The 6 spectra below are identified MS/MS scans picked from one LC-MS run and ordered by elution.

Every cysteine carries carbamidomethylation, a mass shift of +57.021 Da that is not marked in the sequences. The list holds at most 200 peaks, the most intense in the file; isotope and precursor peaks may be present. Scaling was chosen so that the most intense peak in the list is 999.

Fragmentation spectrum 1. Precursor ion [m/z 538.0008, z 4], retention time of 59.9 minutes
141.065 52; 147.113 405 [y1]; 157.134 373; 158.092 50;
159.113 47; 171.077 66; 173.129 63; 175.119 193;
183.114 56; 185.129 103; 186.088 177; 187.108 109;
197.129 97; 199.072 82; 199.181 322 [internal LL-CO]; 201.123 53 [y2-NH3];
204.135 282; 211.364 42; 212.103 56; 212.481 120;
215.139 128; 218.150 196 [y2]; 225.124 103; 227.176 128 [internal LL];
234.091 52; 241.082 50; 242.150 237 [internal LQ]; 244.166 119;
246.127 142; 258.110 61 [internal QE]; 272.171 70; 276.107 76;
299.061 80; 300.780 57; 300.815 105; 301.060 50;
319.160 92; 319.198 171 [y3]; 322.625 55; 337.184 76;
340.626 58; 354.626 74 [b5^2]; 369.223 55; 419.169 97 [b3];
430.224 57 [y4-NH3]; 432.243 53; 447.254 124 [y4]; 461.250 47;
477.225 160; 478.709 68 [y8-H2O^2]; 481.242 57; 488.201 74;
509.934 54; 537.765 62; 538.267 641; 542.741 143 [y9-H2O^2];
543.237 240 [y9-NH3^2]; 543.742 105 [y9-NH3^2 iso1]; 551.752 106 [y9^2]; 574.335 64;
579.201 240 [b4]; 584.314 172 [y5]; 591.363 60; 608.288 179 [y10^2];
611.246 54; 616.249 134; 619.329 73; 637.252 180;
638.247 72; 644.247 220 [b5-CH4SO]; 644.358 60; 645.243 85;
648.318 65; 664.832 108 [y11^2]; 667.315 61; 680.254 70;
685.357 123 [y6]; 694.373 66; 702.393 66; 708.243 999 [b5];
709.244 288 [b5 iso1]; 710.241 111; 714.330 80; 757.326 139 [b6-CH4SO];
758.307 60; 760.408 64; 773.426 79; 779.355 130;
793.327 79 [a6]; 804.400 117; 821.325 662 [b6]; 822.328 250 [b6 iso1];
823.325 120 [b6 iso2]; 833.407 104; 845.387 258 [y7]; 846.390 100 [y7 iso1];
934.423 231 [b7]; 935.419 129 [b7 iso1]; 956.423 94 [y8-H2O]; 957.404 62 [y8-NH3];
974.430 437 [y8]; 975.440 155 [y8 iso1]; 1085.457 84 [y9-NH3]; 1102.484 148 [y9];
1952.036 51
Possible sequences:
1) M[Oxidation]RDCELLLQECTHQTAK (prob. 99%)
Error: -1.0 ppm | Intensity explained: 55% | Bond coverage: 14 of 16 | From protein: SEC14-like 2 (S. cerevisiae) (Sec14l2, Q5EBD0) | Precursor neutral mass: 2147.974 Da

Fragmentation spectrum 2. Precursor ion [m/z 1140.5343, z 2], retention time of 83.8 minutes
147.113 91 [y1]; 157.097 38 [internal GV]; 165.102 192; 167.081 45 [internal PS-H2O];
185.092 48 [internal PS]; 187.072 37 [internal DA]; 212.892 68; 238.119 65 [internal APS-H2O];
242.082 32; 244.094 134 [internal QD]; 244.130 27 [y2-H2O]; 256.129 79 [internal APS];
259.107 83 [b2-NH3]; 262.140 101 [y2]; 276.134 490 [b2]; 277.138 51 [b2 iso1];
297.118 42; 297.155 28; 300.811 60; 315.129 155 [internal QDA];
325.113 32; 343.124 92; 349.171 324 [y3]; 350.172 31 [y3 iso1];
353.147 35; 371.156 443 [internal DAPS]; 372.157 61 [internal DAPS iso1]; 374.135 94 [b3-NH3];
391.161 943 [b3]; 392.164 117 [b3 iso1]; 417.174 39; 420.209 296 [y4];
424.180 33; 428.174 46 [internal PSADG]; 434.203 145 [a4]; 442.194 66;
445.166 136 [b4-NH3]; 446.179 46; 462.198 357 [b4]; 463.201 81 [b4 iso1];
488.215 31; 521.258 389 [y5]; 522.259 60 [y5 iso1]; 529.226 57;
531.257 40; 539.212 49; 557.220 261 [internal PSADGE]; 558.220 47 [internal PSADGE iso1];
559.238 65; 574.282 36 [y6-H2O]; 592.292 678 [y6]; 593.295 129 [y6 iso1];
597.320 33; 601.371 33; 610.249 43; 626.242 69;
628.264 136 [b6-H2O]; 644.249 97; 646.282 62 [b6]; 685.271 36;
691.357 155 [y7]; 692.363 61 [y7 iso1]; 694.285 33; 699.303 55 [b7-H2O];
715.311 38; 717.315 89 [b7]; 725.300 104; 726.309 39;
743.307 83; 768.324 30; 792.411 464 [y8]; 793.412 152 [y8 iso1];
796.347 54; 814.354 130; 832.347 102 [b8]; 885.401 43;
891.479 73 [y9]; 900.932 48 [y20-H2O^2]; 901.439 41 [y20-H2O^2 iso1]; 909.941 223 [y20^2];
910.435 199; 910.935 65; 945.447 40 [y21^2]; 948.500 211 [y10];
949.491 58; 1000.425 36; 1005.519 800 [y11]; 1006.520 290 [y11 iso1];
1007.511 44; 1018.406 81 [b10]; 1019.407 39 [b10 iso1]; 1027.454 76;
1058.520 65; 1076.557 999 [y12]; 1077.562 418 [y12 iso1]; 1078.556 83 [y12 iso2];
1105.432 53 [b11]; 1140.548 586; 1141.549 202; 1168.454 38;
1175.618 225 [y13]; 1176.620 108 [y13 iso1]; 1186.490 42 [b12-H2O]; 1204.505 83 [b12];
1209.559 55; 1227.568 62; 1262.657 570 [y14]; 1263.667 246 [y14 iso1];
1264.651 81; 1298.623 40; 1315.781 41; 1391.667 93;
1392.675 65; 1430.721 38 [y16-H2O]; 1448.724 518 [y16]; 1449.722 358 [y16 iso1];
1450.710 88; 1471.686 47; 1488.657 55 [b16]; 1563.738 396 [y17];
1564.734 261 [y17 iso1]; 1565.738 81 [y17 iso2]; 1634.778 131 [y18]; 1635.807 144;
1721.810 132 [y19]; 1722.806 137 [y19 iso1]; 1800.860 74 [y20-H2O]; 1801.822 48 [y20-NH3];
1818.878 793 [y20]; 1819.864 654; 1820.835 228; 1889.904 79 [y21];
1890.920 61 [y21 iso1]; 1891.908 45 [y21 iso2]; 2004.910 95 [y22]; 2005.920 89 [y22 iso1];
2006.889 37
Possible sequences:
1) FQDAPSADGESVAGGVTVATASDK (prob. 99%)
Error: -0.6 ppm | Intensity explained: 76% | Bond coverage: 21 of 23 | From protein: Calpastatin (Cast, P27321) | Precursor neutral mass: 2279.054 Da

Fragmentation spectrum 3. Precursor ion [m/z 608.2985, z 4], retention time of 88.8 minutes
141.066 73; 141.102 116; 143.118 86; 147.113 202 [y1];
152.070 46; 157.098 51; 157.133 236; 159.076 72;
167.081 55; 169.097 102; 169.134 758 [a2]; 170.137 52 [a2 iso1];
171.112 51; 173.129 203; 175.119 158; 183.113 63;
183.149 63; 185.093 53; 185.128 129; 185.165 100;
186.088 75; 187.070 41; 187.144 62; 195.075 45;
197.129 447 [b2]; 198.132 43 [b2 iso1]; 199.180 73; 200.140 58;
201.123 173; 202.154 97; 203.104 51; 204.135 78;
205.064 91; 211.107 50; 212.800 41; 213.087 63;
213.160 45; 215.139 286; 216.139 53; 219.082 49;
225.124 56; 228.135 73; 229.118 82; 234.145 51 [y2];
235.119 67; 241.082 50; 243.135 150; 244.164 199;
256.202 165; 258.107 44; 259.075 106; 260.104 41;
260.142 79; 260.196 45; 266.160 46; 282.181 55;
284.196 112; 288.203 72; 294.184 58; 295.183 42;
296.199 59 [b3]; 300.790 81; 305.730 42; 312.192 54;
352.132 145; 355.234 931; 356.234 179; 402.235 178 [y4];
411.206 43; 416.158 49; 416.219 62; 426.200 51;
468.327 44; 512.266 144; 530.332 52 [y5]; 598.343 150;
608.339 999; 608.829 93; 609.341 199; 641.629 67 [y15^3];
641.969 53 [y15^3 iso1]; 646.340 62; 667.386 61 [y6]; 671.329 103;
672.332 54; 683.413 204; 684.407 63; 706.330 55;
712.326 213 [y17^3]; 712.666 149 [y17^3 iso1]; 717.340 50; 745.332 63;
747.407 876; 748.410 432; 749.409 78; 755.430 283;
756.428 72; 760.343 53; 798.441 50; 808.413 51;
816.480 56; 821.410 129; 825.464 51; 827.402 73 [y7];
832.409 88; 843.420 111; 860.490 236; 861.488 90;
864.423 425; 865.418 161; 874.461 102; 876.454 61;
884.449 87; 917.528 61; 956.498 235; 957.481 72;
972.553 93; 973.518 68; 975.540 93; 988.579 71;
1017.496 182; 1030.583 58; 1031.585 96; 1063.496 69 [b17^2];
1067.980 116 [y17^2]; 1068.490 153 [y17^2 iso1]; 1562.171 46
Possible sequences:
1) VPVPDERFDFLCQCHKPASK (prob. 90%)
Error: +1.2 ppm | Intensity explained: 18% | Bond coverage: 10 of 19 | From protein: Obg-like ATPase 1 (Ola1, A0JPJ7) | Precursor neutral mass: 2429.165 Da

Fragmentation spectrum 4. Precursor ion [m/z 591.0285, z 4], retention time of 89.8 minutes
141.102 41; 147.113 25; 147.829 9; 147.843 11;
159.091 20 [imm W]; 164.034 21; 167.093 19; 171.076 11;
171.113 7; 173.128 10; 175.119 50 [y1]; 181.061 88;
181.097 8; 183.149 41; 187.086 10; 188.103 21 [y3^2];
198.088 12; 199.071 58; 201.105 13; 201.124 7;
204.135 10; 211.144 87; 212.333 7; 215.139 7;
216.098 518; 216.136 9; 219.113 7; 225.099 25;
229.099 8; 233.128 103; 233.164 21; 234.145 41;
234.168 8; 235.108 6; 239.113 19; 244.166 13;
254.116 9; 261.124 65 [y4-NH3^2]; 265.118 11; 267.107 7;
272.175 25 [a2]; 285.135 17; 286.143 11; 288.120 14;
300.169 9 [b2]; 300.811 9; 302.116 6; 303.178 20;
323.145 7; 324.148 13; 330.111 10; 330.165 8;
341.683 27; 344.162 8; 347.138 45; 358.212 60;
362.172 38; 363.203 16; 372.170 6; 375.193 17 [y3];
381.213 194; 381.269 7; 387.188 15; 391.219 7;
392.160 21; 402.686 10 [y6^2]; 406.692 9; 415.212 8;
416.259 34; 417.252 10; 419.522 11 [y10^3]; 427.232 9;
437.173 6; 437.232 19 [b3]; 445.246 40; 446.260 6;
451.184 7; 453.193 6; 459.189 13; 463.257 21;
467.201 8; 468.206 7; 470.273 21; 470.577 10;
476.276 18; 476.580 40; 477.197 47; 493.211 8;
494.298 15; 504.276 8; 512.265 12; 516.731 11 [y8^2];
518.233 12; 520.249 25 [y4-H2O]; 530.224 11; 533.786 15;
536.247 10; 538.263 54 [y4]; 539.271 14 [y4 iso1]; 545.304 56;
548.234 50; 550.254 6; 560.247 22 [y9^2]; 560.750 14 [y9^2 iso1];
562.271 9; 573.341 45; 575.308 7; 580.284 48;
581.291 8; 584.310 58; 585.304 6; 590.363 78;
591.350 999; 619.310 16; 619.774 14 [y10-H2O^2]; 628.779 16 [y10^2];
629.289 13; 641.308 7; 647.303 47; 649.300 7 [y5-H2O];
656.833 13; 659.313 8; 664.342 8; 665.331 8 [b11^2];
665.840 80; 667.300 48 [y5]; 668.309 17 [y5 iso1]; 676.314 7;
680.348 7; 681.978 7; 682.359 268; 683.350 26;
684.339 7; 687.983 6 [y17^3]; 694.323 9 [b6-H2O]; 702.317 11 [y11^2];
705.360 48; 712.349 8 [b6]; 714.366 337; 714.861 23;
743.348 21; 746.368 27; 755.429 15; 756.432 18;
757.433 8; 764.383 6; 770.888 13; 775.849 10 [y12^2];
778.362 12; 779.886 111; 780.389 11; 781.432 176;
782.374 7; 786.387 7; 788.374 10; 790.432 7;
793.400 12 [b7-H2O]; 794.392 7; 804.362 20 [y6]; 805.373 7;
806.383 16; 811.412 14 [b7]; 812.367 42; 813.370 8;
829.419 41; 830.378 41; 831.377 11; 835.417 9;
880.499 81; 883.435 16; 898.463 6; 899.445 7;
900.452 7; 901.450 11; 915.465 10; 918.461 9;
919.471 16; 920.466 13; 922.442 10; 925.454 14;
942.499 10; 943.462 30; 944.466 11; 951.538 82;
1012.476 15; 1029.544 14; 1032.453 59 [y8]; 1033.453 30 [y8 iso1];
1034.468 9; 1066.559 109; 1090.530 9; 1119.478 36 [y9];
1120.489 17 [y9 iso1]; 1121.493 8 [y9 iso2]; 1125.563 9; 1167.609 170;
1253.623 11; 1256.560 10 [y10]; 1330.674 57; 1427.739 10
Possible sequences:
1) LWHTSSVFFHSPMHEYAER (prob. 90%)
Error: +2.2 ppm | Intensity explained: 11% | Bond coverage: 13 of 18 | From protein: Alanine--glyoxylate aminotransferase 2, mitochondrial (Agxt2, Q64565) | Precursor neutral mass: 2360.085 Da
Probably co-isolated: SQMPYTDAVVHEIQR [z=3] - b2 216.098, y2 303.178, b3 347.138, y3 416.259, y4 545.304, y6 781.432, y7 880.499, y8 951.538, y9 1066.559, y10 1167.609, y11 1330.674

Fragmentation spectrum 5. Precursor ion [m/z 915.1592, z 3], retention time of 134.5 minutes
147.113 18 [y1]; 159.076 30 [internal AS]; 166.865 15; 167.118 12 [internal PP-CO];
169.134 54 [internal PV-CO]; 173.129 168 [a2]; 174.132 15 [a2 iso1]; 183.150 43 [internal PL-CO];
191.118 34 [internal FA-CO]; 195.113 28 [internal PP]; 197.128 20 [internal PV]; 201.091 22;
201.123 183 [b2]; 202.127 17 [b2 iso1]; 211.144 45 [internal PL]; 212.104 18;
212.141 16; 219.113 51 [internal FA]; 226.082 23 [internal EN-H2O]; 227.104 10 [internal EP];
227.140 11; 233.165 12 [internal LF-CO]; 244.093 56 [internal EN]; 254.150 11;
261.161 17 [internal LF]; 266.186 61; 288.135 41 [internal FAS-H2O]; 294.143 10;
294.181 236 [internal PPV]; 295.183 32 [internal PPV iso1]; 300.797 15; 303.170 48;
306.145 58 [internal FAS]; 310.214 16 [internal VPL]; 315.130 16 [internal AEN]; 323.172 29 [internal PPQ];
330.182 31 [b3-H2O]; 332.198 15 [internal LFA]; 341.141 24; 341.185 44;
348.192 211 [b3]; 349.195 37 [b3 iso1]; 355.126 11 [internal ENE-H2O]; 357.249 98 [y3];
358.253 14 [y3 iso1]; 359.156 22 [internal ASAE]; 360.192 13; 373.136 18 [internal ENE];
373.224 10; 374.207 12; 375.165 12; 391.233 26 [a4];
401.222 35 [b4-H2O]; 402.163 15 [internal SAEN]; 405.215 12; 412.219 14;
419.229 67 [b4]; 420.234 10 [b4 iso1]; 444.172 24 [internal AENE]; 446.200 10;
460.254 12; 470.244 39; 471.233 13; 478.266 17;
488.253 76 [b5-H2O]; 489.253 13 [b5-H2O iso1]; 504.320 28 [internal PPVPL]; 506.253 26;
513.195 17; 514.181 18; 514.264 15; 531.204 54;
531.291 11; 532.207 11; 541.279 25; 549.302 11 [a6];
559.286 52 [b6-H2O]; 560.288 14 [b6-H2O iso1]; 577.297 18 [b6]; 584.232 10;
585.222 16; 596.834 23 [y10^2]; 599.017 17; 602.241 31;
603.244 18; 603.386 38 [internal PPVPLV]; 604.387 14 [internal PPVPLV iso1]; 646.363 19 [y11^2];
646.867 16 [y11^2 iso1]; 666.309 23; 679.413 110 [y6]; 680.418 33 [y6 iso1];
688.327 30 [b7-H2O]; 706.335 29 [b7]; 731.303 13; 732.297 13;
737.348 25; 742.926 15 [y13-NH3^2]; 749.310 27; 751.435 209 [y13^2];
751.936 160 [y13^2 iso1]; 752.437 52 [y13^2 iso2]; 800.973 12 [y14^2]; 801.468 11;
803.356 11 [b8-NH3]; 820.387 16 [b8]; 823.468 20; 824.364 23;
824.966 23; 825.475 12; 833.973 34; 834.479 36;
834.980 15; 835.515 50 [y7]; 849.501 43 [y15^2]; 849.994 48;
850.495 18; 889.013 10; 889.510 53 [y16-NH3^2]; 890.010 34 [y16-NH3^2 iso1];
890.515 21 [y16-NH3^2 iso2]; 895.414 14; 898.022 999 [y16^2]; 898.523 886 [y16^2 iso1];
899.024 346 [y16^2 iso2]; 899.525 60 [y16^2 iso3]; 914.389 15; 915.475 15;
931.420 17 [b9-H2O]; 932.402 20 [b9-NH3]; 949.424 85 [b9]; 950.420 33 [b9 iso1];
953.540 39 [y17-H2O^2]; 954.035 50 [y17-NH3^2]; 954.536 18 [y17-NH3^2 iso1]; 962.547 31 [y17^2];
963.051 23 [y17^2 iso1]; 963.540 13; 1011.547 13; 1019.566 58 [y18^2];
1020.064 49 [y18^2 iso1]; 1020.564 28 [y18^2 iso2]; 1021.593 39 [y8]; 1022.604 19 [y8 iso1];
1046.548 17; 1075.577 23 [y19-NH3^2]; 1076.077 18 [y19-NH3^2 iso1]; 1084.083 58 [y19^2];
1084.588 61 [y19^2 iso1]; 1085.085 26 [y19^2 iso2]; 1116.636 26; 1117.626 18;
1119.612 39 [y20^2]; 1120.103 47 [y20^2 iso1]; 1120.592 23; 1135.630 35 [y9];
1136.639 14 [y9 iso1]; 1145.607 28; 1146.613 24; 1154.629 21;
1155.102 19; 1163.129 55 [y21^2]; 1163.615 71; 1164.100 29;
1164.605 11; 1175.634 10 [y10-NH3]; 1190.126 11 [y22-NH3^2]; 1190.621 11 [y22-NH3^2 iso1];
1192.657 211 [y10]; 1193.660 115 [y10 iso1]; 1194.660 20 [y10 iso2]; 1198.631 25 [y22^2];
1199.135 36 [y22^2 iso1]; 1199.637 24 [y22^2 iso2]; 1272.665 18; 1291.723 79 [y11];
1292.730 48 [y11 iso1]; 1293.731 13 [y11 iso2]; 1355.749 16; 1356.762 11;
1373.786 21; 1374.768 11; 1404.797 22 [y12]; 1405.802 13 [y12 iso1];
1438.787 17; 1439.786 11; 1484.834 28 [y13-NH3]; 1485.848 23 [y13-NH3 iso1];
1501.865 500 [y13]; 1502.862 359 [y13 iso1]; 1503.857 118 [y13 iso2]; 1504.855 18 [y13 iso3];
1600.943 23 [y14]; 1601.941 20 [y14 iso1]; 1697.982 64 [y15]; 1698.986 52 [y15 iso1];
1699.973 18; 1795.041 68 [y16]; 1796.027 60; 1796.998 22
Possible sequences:
1) SLFASAENEPPVPLVGNWRPPQPIK (prob. 99%)
Error: +2.3 ppm | Intensity explained: 83% | Bond coverage: 20 of 24 | From protein: Carbonic anhydrase 3 (Ca3, P14141) | Precursor neutral mass: 2742.456 Da

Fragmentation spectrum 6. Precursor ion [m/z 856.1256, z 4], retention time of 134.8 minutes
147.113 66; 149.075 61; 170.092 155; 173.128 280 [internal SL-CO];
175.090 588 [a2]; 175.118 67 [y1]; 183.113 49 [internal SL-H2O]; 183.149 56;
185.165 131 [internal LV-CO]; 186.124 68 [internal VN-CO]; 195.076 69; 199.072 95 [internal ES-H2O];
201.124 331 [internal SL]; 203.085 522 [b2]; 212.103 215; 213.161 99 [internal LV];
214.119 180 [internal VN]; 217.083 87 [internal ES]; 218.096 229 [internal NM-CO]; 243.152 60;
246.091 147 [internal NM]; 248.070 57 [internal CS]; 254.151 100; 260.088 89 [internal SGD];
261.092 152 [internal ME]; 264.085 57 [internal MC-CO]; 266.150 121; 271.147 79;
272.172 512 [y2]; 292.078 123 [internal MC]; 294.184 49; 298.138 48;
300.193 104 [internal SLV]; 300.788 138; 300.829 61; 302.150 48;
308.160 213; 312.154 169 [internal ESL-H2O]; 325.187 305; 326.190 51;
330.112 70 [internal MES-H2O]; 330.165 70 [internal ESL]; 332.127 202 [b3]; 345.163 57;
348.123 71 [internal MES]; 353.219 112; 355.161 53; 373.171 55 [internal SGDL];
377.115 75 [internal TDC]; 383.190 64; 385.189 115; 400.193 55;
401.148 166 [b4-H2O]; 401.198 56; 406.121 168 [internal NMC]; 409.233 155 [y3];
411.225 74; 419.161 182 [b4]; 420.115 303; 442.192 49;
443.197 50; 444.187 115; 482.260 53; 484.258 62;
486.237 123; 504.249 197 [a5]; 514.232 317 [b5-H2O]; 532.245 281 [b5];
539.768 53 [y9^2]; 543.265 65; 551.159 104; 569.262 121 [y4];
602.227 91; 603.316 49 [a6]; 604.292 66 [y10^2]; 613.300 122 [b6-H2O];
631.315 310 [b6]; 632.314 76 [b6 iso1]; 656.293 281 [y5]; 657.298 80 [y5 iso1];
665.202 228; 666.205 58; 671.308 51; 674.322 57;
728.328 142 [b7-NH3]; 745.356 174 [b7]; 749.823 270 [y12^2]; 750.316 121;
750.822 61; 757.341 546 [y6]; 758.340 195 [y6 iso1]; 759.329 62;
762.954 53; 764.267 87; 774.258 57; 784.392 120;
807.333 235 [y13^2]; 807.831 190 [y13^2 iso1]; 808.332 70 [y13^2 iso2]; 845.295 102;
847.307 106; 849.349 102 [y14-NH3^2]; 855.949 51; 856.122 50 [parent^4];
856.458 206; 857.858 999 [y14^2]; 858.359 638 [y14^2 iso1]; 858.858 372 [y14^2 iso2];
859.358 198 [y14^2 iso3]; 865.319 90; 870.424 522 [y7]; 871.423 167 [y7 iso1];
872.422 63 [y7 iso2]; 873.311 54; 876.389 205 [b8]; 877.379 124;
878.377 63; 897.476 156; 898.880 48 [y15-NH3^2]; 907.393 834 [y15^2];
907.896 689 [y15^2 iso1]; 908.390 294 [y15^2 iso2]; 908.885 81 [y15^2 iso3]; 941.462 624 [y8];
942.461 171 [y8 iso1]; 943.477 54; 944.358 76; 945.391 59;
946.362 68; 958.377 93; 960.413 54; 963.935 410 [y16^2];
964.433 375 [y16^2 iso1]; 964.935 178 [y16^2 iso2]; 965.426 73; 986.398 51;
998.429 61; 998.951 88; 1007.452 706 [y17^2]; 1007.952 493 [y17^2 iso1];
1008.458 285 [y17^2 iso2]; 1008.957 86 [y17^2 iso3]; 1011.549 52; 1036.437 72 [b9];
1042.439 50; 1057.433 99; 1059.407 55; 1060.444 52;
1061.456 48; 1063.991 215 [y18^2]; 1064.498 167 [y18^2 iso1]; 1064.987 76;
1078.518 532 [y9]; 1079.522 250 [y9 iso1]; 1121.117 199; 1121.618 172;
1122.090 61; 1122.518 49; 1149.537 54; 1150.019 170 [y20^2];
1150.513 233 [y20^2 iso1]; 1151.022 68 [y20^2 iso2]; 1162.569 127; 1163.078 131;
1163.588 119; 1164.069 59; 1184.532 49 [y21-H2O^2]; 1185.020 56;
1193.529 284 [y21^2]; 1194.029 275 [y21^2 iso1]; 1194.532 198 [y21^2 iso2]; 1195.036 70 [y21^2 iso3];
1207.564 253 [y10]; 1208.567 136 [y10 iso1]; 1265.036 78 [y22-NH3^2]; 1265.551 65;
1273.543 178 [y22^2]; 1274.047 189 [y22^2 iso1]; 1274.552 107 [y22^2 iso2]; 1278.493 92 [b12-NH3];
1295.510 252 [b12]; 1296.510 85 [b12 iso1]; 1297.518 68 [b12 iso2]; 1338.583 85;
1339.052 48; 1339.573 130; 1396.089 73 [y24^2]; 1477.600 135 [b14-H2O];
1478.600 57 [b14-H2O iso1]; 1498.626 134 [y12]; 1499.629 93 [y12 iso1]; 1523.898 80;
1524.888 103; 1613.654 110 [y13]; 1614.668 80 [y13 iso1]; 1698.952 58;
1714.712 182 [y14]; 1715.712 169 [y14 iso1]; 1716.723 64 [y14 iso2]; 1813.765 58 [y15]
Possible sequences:
1) AMESLVNMCSGDLSLVTDCMEHALTSCHPR (prob. 99%)
Error: +1.0 ppm | Intensity explained: 74% | Bond coverage: 26 of 29 | From protein: Retinol dehydrogenase 7 (Rdh7, P55006) | Precursor neutral mass: 3420.473 Da

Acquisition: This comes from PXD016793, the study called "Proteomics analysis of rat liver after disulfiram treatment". Taxon: Rattus norvegicus. The study asks how long-term dietary disulfiram changes the liver proteome in relation to its anti-obesity effects. Male Sprague-Dawley rats were fed standard diet alone or supplemented with a low or high dose of disulfiram for 12 weeks (8 per group). Livers were analysed by label-free proteomics. Recorded for this sample: strain: Sprague-Dawley; material: liver; treatment: none (standard diet alone); dose: 0 mg/kg body weight; medium: standard diet; time: 12 weeks. Digestion of the proteins employed trypsin. Fragmentation was carried out by HCD, with Q Exactive as the instrument.